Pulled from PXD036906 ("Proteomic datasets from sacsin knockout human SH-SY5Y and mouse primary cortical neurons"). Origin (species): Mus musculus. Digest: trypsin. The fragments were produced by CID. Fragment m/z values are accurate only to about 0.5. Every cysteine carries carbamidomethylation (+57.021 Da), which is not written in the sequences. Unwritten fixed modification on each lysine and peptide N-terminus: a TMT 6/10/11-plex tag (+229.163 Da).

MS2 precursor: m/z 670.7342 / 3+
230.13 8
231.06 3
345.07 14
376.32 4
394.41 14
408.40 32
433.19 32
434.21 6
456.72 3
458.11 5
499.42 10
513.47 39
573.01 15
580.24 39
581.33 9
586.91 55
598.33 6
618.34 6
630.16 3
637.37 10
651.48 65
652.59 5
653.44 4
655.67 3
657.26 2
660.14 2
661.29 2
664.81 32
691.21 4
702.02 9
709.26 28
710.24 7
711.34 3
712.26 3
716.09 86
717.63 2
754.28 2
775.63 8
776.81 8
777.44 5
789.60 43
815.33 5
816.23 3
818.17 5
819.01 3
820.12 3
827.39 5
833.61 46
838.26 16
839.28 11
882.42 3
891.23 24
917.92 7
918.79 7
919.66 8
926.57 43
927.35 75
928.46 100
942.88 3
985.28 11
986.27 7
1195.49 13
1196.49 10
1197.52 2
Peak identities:
ion	m/z
y2	433.19
y3	580.24
y4	709.26
y5	838.26
y6	985.28
y8	1195.49
y8 2+	598.33
y9 2+	776.81
y10 2+	833.61
b1	345.07
b2	458.11
b3	815.33
b3 2+	408.40
b4 2+	456.72
b5 2+	513.47
b6 2+	586.91
b7 2+	651.48
b8 2+	716.09
b9 2+	789.60
y4-H2O	691.21
p-H2O 3+	664.81
y2 iso1	434.21
y3 iso1	581.33
y4 iso1	710.24
b3 iso1	816.23
y5 iso1	839.28
y6 iso1	986.27
y8 iso1	1196.49
Top candidate: DLKPLFEEFGK
Assignment confidence: near certain
Other candidates: none
Mods: only the fixed ones; Chemical formula: C87[13C]12H155N16[15N]3O24; Theoretical neutral mass: 2009.1806 Da; Error: +0.1 ppm; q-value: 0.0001; Protein match: CUGBP Elav-like family member 4 (Celf4, Q7TSY6); Protein positions: 69-79; Organism: Mus musculus; Neutral mass: 2009.181 Da; Order taken from the database: G10-K11